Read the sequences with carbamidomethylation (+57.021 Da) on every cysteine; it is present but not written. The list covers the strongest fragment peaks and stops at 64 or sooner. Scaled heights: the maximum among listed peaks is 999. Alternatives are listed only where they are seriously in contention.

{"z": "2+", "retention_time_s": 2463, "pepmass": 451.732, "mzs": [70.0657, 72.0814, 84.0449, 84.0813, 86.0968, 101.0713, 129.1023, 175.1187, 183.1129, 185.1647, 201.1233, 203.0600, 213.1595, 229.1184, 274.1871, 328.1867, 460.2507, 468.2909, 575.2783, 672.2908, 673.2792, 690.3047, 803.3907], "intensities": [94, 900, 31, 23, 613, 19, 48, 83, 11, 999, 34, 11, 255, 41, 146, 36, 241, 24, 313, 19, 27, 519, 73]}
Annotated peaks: 72.0814 = immonium V, 84.0449 = immonium E-H2O, 86.0968 = immonium L/I, 175.1187 = y1, 185.1647 = a2, 201.1233 = internal LD-CO, 213.1595 = b2, 229.1184 = internal LD, 274.1871 = y2, 328.1867 = b3, 460.2507 = y4, 575.2783 = y5, 672.2908 = y6-H2O, 673.2792 = y6-NH3, 690.3047 = y6, 803.3907 = y7
Candidate: VLDN(deam)GEVR
Certainty: 99%
Mods: deamidation on N4 | Chemical formula: C37H63N11O15 | Cleavages seen: 6 of 7 | From protein: Co-chaperonin GroES (groES, P30720) | Protein's organism: Pseudomonas aeruginosa | Precursor neutral mass: 901.449 Da

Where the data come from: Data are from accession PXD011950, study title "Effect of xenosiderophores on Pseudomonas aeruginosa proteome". Sample: Pseudomonas aeruginosa PAO1. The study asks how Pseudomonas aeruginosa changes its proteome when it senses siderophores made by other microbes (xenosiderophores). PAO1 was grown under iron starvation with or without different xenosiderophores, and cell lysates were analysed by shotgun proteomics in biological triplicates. The sample: strain: PAO1; material: cell lysate; medium: iron-starvation medium. Proteins were digested with trypsin. Measurements were performed with Q Exactive as the instrument.